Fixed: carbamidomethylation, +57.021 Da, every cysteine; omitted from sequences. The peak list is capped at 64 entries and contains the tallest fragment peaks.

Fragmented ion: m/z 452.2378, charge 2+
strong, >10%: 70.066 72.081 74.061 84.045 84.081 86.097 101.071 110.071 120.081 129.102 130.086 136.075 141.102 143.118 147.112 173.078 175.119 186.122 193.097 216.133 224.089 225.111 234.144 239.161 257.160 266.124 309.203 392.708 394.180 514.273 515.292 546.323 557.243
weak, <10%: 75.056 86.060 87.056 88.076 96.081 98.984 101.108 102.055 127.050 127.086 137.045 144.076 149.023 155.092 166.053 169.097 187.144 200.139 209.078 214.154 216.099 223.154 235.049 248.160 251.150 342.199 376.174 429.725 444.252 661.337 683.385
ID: HQQYLSK (0.95)
PTMs: none
Calculated monoisotopic mass: 902.4610 Da
Mass error: +0.0 ppm
Backbone bonds with an ion: 5 of 6
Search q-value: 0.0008
Residues the ladder does not order: H1-Q2
Matched peaks:
* 84.045 = imm Q-NH3
* 84.081 = imm K-NH3
* 86.097 = imm L/I
* 101.071 = imm Q
* 101.108 = imm K
* 110.071 = imm H
* 129.102 = y1-H2O
* 130.086 = y1-NH3
* 136.075 = imm Y
* 147.112 = y1
* 216.133 = y2-H2O
* 234.144 = y2
* 266.124 = b2
* 376.174 = b3-H2O
* 394.180 = b3
* 557.243 = b4

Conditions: Sample details: genotype: wild type; material: liver. Proteins were cut into peptides with trypsin. MS2 fragmentation method: HCD.